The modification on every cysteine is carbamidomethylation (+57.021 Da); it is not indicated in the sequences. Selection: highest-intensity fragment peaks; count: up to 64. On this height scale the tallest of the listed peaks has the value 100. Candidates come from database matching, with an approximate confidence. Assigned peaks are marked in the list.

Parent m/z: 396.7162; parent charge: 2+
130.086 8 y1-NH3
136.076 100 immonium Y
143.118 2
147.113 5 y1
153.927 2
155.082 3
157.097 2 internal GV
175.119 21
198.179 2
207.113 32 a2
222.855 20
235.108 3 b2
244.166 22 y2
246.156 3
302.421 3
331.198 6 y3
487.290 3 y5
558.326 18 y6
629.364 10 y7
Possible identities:
  YAAGVSPK (confidence 0.99)
Mods: none | Molecular formula: C36H57N9O11 | Theoretical neutral mass: 791.4178 Da | Error: +0.1 ppm | Intensity explained: 79% | Precursor neutral mass: 791.418 Da

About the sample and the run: enzyme=trypsin. MS/MS acquired on Q Exactive.